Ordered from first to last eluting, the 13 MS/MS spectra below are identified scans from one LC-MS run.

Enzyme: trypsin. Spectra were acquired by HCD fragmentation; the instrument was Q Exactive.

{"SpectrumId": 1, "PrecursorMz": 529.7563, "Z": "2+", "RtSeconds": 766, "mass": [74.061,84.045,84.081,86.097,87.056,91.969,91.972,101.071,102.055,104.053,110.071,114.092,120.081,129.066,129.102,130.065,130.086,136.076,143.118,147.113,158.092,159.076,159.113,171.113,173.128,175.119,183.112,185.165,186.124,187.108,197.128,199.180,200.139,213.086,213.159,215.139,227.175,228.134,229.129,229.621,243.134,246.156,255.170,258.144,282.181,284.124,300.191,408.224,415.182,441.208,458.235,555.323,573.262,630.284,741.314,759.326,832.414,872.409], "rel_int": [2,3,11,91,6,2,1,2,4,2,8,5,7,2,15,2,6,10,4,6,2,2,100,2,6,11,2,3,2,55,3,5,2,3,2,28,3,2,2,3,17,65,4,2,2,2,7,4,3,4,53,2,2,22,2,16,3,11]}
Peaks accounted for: 84.05 imm E-H2O | 86.10 imm L/I | 102.06 imm E | 158.09 y1-NH3 | 159.11 a2 | 175.12 y1 | 185.17 int. VL-CO | 187.11 b2 | 213.09 int. DP | 213.16 int. VL | 215.14 int. LE-CO | 229.13 y2-NH3 | 243.13 int. LE | 246.16 y2 | 282.18 b3-H2O | 284.12 int. PDA | 300.19 b3 | 415.18 int. LEGD | 441.21 y4-NH3 | 458.24 y4 | 573.26 y5 | 630.28 y6 | 741.31 y7-H2O | 759.33 y7 | 872.41 y8
Peptide matches: {"SVLEGDPDAR": "90%"}
Elemental formula: C43H71N13O18
Precursor error: -5.6 ppm

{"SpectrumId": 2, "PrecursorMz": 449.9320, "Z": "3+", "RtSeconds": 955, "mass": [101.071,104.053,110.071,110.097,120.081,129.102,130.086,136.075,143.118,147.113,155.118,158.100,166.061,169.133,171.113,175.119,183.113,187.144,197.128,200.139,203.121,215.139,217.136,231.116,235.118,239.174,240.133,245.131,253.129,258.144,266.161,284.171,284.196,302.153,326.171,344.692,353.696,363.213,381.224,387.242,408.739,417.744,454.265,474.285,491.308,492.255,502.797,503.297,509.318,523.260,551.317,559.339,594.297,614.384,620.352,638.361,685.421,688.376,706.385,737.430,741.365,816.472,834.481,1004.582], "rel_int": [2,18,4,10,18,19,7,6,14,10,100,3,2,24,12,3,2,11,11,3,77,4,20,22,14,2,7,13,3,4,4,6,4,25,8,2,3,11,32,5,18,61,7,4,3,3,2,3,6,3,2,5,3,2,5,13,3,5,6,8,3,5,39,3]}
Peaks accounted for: 104.05 imm M | 110.07 imm H | 129.10 y1-H2O | 130.09 y1-NH3 | 143.12 int. LG-CO | 147.11 y1 | 169.13 int. PV-CO | 171.11 int. LG | 197.13 int. PV | 203.12 a2 | 217.14 int. ML-CO | 231.12 b2 | 235.12 int. PH | 240.13 int. EK-H2O | 245.13 int. ML | 258.14 int. EK | 266.16 y2-H2O | 284.17 y2 | 284.20 int. LGL | 302.15 int. MLG | 326.17 int. PVE | 363.21 y3-H2O | 381.22 y3 | 408.74 y7-H2O++ | 417.74 y7++ | 454.27 int. PVEK | 474.29 y8++ | 491.31 y4-H2O | 492.26 int. EKPH | 502.80 y9++ | 509.32 y4 | 551.32 int. PVEKP | 559.34 y10++ | 620.35 y5-H2O | 638.36 y5 | 688.38 int. PVEKPH | 737.43 y6 | 816.47 y7-H2O | 834.48 y7 | 1004.58 y9
Peptide matches: {"VMLGLPVEKPHK": "99%"}
Elemental formula: C62H106N16O15S
Precursor error: -0.2 ppm

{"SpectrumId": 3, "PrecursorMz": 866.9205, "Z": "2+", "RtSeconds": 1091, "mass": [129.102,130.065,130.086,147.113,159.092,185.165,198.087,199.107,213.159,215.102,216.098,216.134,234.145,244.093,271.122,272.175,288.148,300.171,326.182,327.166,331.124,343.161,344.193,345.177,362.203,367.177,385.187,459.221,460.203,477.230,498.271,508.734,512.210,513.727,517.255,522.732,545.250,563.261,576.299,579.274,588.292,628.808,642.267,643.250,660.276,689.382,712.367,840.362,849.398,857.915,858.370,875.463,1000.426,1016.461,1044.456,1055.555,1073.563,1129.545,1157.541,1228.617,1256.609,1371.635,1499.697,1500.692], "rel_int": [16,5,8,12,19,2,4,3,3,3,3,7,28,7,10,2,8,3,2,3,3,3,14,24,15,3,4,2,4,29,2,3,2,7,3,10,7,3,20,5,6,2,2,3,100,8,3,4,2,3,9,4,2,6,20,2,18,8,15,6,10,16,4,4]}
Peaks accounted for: 129.10 y1-H2O | 130.09 y1-NH3 | 147.11 y1 | 159.09 imm W | 185.17 int. IV-CO | 198.09 int. QS-H2O | 199.11 int. PT | 213.16 int. IV | 215.10 int. VD | 216.10 int. QS | 216.13 y2-H2O | 234.15 y2 | 244.09 int. DQ | 271.12 b2-NH3 | 272.18 int. WI-CO | 288.15 b2 | 300.17 int. WI | 331.12 int. DQS | 343.16 int. VDQ | 344.19 y3-H2O | 345.18 y3-NH3 | 362.20 y3 | 367.18 int. PTW-H2O | 385.19 int. PTW | 459.22 y4-H2O | 460.20 y4-NH3 | 477.23 y4 | 498.27 int. PTWI | 513.73 b8-H2O++ | 517.26 a4 | 522.73 b8++ | 545.25 b4 | 576.30 y5 | 579.27 b9++ | 628.81 b10++ | 642.27 b5-H2O | 643.25 b5-NH3 | 660.28 b5 | 689.38 y6 | 712.37 int. PTWIVD | 840.36 b7-H2O | 857.92 prec-H2O++ | 858.37 b7 | 875.46 y7 | 1016.46 a8 | 1044.46 b8 | 1055.56 y9-H2O | 1073.56 y9 | 1129.55 a9 | 1157.54 b9 | 1228.62 a10 | 1256.61 b10 | 1371.64 b11 | 1499.70 b12 | 1500.69 b12 M+1
Peptide matches: {"MRQEDPTWIVDQSK": "99%"}
Elemental formula: C74H117N21O25S
Precursor error: +0.8 ppm

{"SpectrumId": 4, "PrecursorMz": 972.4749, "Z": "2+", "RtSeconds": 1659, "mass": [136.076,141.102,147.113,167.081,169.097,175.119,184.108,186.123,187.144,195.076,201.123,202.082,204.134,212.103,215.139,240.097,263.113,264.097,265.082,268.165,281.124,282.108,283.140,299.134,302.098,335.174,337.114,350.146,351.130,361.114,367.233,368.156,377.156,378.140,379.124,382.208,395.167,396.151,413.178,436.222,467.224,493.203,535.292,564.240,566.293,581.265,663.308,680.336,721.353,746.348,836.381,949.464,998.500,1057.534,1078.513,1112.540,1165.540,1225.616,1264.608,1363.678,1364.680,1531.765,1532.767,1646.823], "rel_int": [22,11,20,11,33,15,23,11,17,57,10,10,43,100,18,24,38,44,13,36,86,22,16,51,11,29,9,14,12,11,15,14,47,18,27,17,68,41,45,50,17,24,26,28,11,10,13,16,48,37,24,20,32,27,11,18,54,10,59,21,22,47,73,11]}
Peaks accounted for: 141.10 int. PA-CO | 147.11 y1 | 169.10 int. PA | 184.11 a2 | 186.12 y2-H2O | 195.08 b2-NH3 | 201.12 int. VT | 202.08 int. SN | 204.13 y2 | 212.10 b2 | 268.17 int. PAV | 281.12 b3-H2O | 282.11 b3-NH3 | 283.14 int. NPA | 299.13 b3 | 302.10 int. DGE | 335.17 y3 | 367.23 int. PAVV | 382.21 int. NPAV | 395.17 b4-H2O | 396.15 b4-NH3 | 413.18 b4 | 436.22 y4 | 467.22 int. PSNPA | 493.20 b5-NH3 | 535.29 y5 | 564.24 b6-NH3 | 566.29 int. PSNPAV | 581.27 b6 | 663.31 b7-NH3 | 680.34 b7 | 721.35 y7 | 836.38 y8 | 949.46 y9 | 1078.51 y10 | 1165.54 y11 | 1264.61 y12 | 1363.68 y13 | 1364.68 y13 M+1 | 1531.77 y15 | 1532.77 y15 M+1
Peptide matches: {"NPSNPAVVSEIDGEVTMGK": "99%"}
Elemental formula: C81H134N22O31S
Precursor error: +2.4 ppm

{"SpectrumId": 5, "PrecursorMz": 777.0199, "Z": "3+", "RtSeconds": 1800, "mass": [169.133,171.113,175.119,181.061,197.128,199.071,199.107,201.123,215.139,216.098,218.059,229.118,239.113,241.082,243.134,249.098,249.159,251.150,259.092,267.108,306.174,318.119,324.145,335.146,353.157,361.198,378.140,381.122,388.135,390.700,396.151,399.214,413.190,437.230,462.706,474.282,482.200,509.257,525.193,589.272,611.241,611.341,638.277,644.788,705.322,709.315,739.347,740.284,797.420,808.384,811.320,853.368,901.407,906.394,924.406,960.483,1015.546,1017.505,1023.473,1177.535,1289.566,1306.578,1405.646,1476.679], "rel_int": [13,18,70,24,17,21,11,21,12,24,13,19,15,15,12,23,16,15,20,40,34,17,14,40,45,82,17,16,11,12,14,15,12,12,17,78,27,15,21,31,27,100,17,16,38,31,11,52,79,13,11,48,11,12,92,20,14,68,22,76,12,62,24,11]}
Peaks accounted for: 171.11 int. AV | 175.12 y1 | 199.07 b2-NH3 | 201.12 int. VE-CO | 215.14 int. EL-CO | 216.10 b2 | 218.06 int. C[Carbamidomethyl]G | 229.12 int. VE | 239.11 int. HE-CO | 241.08 int. EE-H2O | 243.13 int. EL | 249.10 int. HE-H2O | 251.15 int. HL | 259.09 int. EE | 267.11 int. HE | 306.17 y4++ | 324.15 int. WH | 335.15 b3-H2O | 353.16 b3 | 361.20 y2 | 378.14 int. HEE-H2O | 381.12 int. C[Carbamidomethyl]GY | 388.14 int. EEE | 390.70 y5-NH3++ | 396.15 int. HEE | 399.21 y5++ | 437.23 int. WHL | 462.71 b8++ | 474.28 y3 | 482.20 b4 | 509.26 y7++ | 525.19 int. HEEE | 589.27 y8++ | 611.24 b5 | 611.34 y4 | 644.79 y9-H2O++ | 705.32 y16+++ | 740.28 b6 | 797.42 y5 | 853.37 b7 | 906.39 b8-H2O | 924.41 b8 | 960.48 y6 | 1017.51 y7 | 1023.47 b9 | 1177.54 y8 | 1306.58 y9 | 1405.65 y10 | 1476.68 y11
Peptide matches: {"SQHEEELAVEC[Carbamidomethyl]GYWHLWR": "99%"}
Elemental formula: C104H145N29O31S
Precursor error: -0.1 ppm

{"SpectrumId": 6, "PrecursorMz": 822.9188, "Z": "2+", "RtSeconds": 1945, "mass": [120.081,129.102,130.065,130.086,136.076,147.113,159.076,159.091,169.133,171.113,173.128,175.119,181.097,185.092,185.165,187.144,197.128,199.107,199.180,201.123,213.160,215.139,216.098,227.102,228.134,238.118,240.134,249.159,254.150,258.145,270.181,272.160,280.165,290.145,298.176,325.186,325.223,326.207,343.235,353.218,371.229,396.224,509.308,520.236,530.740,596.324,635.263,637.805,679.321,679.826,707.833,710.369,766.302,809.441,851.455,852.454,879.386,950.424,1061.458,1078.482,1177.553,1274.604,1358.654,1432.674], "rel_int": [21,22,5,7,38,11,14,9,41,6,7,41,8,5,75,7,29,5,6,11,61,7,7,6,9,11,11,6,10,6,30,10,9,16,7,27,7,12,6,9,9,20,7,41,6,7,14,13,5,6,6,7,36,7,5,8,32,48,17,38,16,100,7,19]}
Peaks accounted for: 159.08 int. GT | 169.13 int. PV-CO | 171.11 int. LG | 175.12 y1 | 181.10 int. TP-H2O | 185.17 a2 | 197.13 int. PV | 199.11 int. TP | 213.16 b2 | 228.13 int. VQ | 254.15 int. LGT-H2O | 270.18 b3 | 272.16 int. LGT | 280.17 int. TPV-H2O | 290.15 y2 | 298.18 int. TPV | 325.19 int. PVQ | 343.24 a4 | 353.22 b4-H2O | 371.23 b4 | 396.22 int. PVQA | 509.31 int. PVQAI | 520.24 y4 | 530.74 y9-H2O++ | 635.26 y5 | 637.81 y11++ | 679.32 y12-H2O++ | 679.83 y12-H2O++ M+1 | 707.83 y13-H2O++ | 766.30 y6 | 879.39 y7 | 950.42 y8 | 1061.46 y9-NH3 | 1078.48 y9 | 1177.55 y10 | 1274.60 y11 | 1432.67 y13
Peptide matches: {"VLGTPVQAIMDTEDR": "99%"}
Elemental formula: C69H117N19O25S
Precursor error: +2.5 ppm

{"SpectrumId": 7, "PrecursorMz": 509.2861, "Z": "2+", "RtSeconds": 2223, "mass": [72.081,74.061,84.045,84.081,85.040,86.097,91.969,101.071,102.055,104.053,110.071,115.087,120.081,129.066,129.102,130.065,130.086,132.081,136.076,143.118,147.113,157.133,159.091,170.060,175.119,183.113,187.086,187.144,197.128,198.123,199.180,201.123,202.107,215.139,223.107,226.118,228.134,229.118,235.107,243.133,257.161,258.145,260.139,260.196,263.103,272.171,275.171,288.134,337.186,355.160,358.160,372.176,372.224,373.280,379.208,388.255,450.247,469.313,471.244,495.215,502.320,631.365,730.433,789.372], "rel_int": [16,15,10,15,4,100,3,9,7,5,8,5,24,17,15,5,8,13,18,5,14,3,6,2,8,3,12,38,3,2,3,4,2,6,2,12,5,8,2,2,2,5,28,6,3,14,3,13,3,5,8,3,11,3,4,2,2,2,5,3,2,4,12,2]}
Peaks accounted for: 72.08 imm V | 74.06 a1 | 84.05 imm E-H2O | 84.08 imm K-NH3 | 86.10 imm L/I | 102.06 imm E | 129.10 y1-H2O | 130.09 y1-NH3 | 147.11 y1 | 159.09 imm W | 260.14 a2 | 260.20 y2 | 288.13 b2 | 358.16 int. VEE | 372.18 int. EEL | 373.28 y3 | 450.25 y7-NH3++ | 471.24 int. VEEL | 502.32 y4 | 631.37 y5 | 730.43 y6
Peptide matches: {"TWVEELLK": "99%"}
Elemental formula: C48H76N10O14
Precursor error: +3.3 ppm

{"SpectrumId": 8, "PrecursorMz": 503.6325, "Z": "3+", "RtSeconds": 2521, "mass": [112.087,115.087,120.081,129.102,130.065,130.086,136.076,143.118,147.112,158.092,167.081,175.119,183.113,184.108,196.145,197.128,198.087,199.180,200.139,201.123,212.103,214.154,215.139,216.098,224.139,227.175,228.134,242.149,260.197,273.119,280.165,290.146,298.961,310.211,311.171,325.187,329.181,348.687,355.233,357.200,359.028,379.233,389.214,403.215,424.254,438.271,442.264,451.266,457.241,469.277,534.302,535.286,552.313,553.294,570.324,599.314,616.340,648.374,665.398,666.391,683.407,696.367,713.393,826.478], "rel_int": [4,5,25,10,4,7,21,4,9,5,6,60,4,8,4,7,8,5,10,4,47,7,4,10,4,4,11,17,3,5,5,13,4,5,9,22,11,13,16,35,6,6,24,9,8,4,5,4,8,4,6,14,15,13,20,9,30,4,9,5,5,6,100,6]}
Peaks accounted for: 112.09 imm R-NH3 | 158.09 y1-NH3 | 175.12 y1 | 184.11 int. PN-CO | 197.13 int. TL-H2O | 198.09 int. NT-H2O | 199.18 int. LI-CO | 200.14 int. IN-CO | 212.10 int. PN | 214.15 a2 | 215.14 int. TL | 216.10 int. NT | 224.14 b2-H2O | 227.18 int. LI | 228.13 int. IN | 242.15 b2 | 273.12 y2-NH3 | 290.15 y2 | 311.17 int. INT-H2O | 325.19 int. IPN | 329.18 int. INT | 348.69 y6-NH3++ | 355.23 b3 | 357.20 y6++ | 389.21 y3 | 424.25 int. PNIV | 438.27 int. LIPN | 442.26 int. LINT | 451.27 b4-H2O | 469.28 b4 | 552.31 b5-H2O | 553.29 b5-NH3 | 570.32 b5 | 599.31 y5-NH3 | 616.34 y5 | 665.40 b6-H2O | 683.41 b6 | 696.37 y6-NH3 | 713.39 y6 | 826.48 y7
Peptide matches: {"QLINTLIPNIVDR": "99%"}
Elemental formula: C67H117N19O20
Precursor error: +2.3 ppm

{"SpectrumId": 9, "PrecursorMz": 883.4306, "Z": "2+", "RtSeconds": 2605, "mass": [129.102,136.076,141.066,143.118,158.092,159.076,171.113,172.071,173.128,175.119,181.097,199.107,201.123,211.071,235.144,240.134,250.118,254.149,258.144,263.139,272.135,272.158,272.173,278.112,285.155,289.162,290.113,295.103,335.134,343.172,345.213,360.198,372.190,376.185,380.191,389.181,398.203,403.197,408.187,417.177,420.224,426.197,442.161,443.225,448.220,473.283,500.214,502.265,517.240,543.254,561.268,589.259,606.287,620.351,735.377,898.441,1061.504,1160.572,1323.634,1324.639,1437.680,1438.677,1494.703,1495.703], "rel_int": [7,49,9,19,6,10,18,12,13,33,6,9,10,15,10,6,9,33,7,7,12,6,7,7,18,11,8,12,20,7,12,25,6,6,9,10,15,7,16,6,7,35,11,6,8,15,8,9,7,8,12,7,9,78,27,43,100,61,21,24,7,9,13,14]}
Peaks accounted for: 136.08 imm Y | 141.07 b2-H2O | 143.12 int. LG-CO | 158.09 y1-NH3 | 159.08 b2 | 171.11 int. LG | 172.07 int. GN | 173.13 int. SL-CO | 175.12 y1 | 201.12 int. SL | 235.14 int. YV-CO | 240.13 int. SLG-H2O | 250.12 int. NY-CO | 254.15 b3-H2O | 258.14 int. SLG | 263.14 int. YV | 272.14 y2-NH3 | 272.16 b3 | 278.11 int. NY | 285.16 int. LGN | 289.16 y2 | 335.13 int. GNY | 343.17 y3-NH3 | 360.20 y3 | 372.19 int. SLGN | 376.19 int. DFL | 426.20 b5-NH3 | 442.16 int. YYD | 443.23 b5 | 448.22 int. LGNY | 473.28 y4 | 589.26 b6-NH3 | 606.29 b6 | 620.35 y5 | 735.38 y6 | 898.44 y7 | 1061.50 y8 | 1160.57 y9 | 1323.63 y10 | 1324.64 y10 M+1 | 1437.68 y11 | 1438.68 y11 M+1 | 1494.70 y12 | 1495.70 y12 M+1
Peptide matches: {"ASLGNYVYYDFLANR": "99%"}
Elemental formula: C82H116N20O24
Precursor error: -0.3 ppm

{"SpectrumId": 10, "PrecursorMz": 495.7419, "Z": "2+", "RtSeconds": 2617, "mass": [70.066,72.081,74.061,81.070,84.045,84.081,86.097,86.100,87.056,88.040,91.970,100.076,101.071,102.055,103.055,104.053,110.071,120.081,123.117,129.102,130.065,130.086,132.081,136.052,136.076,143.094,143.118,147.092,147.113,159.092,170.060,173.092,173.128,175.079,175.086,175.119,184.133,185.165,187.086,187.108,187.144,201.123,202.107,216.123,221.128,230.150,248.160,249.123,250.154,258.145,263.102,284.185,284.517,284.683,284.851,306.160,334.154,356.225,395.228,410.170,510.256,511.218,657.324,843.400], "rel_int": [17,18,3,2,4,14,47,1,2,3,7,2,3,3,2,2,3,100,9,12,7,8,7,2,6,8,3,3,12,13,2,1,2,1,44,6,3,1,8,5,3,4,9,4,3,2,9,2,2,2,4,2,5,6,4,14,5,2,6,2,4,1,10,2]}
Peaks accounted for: 74.06 imm T | 84.08 imm K-NH3 | 88.04 imm D | 120.08 imm F | 129.10 y1-H2O | 130.09 y1-NH3 | 147.11 y1 | 159.09 imm W | 230.15 y2-H2O | 248.16 y2 | 306.16 a2 | 334.15 b2 | 395.23 y3 | 410.17 int. FDF | 510.26 y4 | 511.22 int. FDFT | 657.32 y5 | 843.40 y6
Peptide matches: {"FWFDFTK": "99%"}
Elemental formula: C52H63N9O11
Precursor error: +4.6 ppm

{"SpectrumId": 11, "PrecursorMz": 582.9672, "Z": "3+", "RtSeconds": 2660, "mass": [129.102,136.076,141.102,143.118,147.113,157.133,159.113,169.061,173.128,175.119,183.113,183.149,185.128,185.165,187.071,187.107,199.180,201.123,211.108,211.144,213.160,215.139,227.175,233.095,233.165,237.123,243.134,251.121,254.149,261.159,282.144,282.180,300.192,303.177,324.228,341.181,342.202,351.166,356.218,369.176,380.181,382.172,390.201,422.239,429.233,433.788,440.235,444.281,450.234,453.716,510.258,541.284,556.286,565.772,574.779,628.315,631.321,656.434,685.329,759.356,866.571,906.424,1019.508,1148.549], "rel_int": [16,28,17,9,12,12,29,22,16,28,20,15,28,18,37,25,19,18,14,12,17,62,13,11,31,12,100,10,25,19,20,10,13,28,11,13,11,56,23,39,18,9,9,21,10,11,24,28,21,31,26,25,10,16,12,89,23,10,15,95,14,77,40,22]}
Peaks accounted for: 159.11 int. SV-CO | 169.06 b2-H2O | 173.13 int. LS-CO | 175.12 y1 | 183.11 int. LS-H2O | 185.17 int. VL-CO | 187.07 b2 | 187.11 int. SV | 201.12 int. LS | 213.16 int. VL | 215.14 int. LE-CO | 233.17 int. LF-CO | 243.13 int. LE | 261.16 int. LF | 282.14 b3-H2O | 282.18 int. LSV-H2O | 300.19 int. LSV | 303.18 y3 | 342.20 int. VLE | 356.22 int. LEL | 369.18 b4-H2O | 380.18 y7++ | 390.20 int. ELF | 429.23 int. SVLE | 440.24 y4 | 453.72 y8++ | 510.26 y9++ | 541.28 y5 | 565.77 y10-H2O++ | 574.78 y10++ | 628.32 y6 | 631.32 y11++ | 759.36 y7 | 906.42 y8 | 1019.51 y9 | 1148.55 y10
Peptide matches: {"EGLSVLELFMSTHGAR": "99%"}
Elemental formula: C76H123N21O24S
Precursor error: +1.6 ppm

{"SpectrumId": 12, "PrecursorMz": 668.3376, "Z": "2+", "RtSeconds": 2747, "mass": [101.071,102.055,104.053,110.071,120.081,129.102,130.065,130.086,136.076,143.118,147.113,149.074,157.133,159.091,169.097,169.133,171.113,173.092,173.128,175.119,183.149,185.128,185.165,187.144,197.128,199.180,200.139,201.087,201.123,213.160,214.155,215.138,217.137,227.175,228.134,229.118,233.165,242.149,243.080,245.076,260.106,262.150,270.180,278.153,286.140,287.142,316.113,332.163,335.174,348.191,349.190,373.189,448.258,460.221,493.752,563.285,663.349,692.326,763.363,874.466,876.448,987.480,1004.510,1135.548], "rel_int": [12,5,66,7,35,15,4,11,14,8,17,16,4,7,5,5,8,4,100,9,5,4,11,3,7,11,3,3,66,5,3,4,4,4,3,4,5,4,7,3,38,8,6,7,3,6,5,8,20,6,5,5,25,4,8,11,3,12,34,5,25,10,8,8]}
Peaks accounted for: 101.07 imm Q | 102.06 imm E | 104.05 imm M | 129.10 y1-H2O | 130.09 y1-NH3 | 143.12 int. LG-CO | 147.11 y1 | 157.13 int. LA-CO | 171.11 int. LG | 173.09 int. AE-CO | 173.13 a2 | 185.13 int. LA | 201.09 int. AE | 201.12 b2 | 214.16 int. QL-CO | 229.12 int. DL | 242.15 int. QL | 245.08 int. ED | 260.11 int. MQ | 278.15 y2 | 286.14 int. DLG | 316.11 int. AED | 332.16 b3 | 335.17 y3 | 373.19 int. LMQ | 448.26 y4 | 460.22 b4 | 493.75 y9-H2O++ | 563.29 y5 | 692.33 y6 | 763.36 y7 | 876.45 y8 | 987.48 y9-NH3 | 1004.51 y9 | 1135.55 y10
Peptide matches: {"SLMQLAEDLGMK": "99%"}
Elemental formula: C56H98N14O19S2
Precursor error: +2.4 ppm

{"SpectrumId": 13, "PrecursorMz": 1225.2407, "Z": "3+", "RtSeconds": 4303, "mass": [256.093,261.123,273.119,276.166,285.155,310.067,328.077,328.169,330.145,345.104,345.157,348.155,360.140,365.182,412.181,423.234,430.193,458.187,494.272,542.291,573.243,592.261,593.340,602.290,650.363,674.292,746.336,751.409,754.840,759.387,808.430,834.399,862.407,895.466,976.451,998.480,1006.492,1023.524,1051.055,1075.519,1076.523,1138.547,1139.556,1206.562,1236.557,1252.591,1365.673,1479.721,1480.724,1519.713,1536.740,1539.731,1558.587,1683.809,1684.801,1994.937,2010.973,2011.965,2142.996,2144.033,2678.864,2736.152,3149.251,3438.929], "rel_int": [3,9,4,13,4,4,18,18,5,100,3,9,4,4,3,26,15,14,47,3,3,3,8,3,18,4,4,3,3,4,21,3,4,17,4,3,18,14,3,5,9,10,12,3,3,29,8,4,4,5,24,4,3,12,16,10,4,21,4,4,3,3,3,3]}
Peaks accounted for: 261.12 int. PY | 276.17 y2 | 285.16 int. AVN | 328.08 b3-NH3 | 328.17 int. VMP | 330.15 int. PYS-H2O | 345.10 b3 | 345.16 int. WGT | 348.16 int. PYS | 360.14 int. MPM | 423.23 y3 | 430.19 a4 | 458.19 b4 | 494.27 y4 | 593.34 y5 | 650.36 y6 | 751.41 y7 | 808.43 y8 | 895.47 y9 | 1006.49 y10-H2O | 1138.55 y11 | 1139.56 y11 M+1 | 1252.59 y12 | 1365.67 y13 | 1479.72 y14 | 1480.72 y14 M+1 | 1519.71 y15-NH3 | 1536.74 y15 | 1683.81 y16 | 1684.80 y16 M+1 | 2010.97 y19
Peptide matches: {"DNDIPYSWGTAVNVMPMVFGNLNNESGTGVAFTR": "99%"}
Elemental formula: C161H241N43O52S2
Precursor error: +0.7 ppm